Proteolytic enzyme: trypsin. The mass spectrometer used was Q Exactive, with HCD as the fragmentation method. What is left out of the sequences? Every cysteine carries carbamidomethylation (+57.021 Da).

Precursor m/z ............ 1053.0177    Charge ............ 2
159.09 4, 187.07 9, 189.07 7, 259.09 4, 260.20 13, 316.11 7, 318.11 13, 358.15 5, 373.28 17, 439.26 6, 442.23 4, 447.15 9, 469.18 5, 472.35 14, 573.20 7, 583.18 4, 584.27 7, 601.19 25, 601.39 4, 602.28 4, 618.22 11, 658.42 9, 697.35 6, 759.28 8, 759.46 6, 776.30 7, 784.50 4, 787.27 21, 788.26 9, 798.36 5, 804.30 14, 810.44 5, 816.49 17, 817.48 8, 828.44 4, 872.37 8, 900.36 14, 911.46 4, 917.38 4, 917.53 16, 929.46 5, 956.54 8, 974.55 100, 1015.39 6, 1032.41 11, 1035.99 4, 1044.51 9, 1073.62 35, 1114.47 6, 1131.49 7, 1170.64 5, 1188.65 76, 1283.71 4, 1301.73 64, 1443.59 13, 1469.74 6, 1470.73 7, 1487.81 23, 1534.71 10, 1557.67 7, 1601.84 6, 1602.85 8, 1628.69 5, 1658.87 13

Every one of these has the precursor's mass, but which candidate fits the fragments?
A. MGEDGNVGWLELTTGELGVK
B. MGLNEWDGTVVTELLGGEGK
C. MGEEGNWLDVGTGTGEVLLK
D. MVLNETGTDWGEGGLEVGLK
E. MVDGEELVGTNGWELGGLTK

Pick C, MGEEGNWLDVGTGTGEVLLK.

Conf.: near certain, 99%
Ion assignments: 159.09 = immonium W | 187.07 = int(GE) | 189.07 = b(2) | 259.09 = int(EE) | 260.20 = y(2) | 316.11 = int(GEE) | 318.11 = b(3) | 358.15 = int(GNW) | 373.28 = y(3) | 447.15 = b(4) | 472.35 = y(4) | 601.19 = b(6)-17 | 601.39 = y(5) | 618.22 = b(6) | 658.42 = y(6) | 759.46 = y(7) | 776.30 = a(7) | 787.27 = b(7)-17 | 804.30 = b(7) | 816.49 = y(8) | 900.36 = b(8)-17 | 917.38 = b(8) | 917.53 = y(9) | 956.54 = y(10)-18 | 974.55 = y(10) | 1015.39 = b(9)-17 | 1032.41 = b(9) | 1044.51 = parent-17^2 | 1073.62 = y(11) | 1131.49 = b(10) | 1170.64 = y(12)-18 | 1188.65 = y(12) | 1283.71 = y(13)-18 | 1301.73 = y(13) | 1487.81 = y(14) | 1601.84 = y(15) | 1602.85 = y(15) iso1 | 1658.87 = y(16)